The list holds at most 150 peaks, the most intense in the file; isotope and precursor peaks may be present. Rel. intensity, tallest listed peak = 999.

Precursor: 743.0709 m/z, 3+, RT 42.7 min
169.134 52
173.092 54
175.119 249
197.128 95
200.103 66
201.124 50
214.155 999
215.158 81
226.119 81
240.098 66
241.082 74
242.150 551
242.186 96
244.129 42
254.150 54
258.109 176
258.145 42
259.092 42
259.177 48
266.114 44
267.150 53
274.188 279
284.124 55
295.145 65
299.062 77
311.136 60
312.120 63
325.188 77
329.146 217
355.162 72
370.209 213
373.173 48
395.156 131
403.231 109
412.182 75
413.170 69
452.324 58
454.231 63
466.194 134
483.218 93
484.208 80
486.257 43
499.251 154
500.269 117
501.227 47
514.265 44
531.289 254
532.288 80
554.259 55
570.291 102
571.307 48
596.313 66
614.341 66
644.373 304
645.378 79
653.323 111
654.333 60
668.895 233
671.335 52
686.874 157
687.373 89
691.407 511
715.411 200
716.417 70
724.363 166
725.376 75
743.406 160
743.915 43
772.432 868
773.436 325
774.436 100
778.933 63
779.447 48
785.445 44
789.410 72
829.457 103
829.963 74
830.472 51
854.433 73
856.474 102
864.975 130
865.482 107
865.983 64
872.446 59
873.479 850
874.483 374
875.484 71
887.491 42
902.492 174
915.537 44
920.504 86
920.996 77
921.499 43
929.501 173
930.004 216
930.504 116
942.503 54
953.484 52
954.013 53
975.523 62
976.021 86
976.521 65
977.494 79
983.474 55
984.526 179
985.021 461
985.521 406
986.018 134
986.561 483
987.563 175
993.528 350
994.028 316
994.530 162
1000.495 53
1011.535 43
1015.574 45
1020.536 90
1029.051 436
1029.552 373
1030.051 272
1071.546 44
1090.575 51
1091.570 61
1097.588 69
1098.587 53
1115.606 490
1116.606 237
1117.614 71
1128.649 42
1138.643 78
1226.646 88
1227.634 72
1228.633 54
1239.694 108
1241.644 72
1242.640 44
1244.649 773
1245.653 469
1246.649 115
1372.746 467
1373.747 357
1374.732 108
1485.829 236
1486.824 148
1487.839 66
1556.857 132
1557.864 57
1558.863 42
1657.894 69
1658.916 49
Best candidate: [Carbamidomethyl]-IAQEATALKEELTGALQEVR (more likely than not, 75%)
Ions assigned:
* 173.092 = AT internal
* 175.119 = y1
* 200.103 = AQ internal
* 214.155 = a2
* 215.158 = a2 13C
* 226.119 = ATA-H2O internal
* 240.098 = QE-H2O internal
* 241.082 = EE-H2O internal
* 242.150 = b2
* 242.186 = LK internal
* 244.129 = ATA internal
* 258.109 = QE internal
* 258.145 = KE internal
* 259.092 = EE internal
* 274.188 = y2
* 311.136 = AQE-H2O internal
* 329.146 = AQE internal
* 370.209 = b3
* 373.173 = EATA internal
* 403.231 = y3
* 499.251 = b4
* 500.269 = LKEE internal
* 514.265 = y4-NH3
* 531.289 = y4
* 532.288 = y4 13C
* 570.291 = b5
* 644.373 = y5
* 645.378 = y5 13C
* 653.323 = b6-H2O
* 671.335 = b6
* 686.874 = y12^2
* 687.373 = y12^2 13C
* 715.411 = y6
* 716.417 = y6 13C
* 724.363 = b7-H2O
* 772.432 = y7
* 773.436 = y7 13C
* 774.436 = y7 13C2
* 778.933 = y14^2
* 829.457 = y15^2
* 829.963 = y15^2 13C
* 830.472 = y15^2 13C2
* 856.474 = y16-NH3^2
* 864.975 = y16^2
* 865.482 = y16^2 13C
* 865.983 = y16^2 13C2
* 873.479 = y8
* 874.483 = y8 13C
* 875.484 = y8 13C2
* 920.504 = y17-H2O^2
* 929.501 = y17^2
* 930.004 = y17^2 13C
* 930.504 = y17^2 13C2
* 984.526 = y18-H2O^2
* 985.021 = y18-NH3^2
* 985.521 = y18-NH3^2 13C
* 986.018 = y18-NH3^2 13C2
* 986.561 = y9
* 987.563 = y9 13C
* 993.528 = y18^2
* 994.028 = y18^2 13C
* 994.530 = y18^2 13C2
* 1020.536 = y19-NH3^2
* 1029.051 = y19^2
* 1029.552 = y19^2 13C
* 1030.051 = y19^2 13C2
* 1097.588 = y10-H2O
* 1098.587 = y10-H2O 13C
* 1115.606 = y10
* 1116.606 = y10 13C
* 1117.614 = y10 13C2
* 1226.646 = y11-H2O
* 1241.644 = b11
* 1242.640 = b11 13C
* 1244.649 = y11
* 1245.653 = y11 13C
* 1246.649 = y11 13C2
* 1372.746 = y12
* 1373.747 = y12 13C
* 1485.829 = y13
* 1486.824 = y13 13C
* 1487.839 = y13 13C2
* 1556.857 = y14
* 1557.864 = y14 13C
* 1558.863 = y14 13C2

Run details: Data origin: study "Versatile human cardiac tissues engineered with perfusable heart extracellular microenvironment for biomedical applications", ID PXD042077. Sample species: Sus scrofa domesticus. Recorded for this sample: material: decellularized heart extracellular matrix hydrogel. Protease used: trypsin. Data were collected with HCD fragmentation on Q Exactive HF.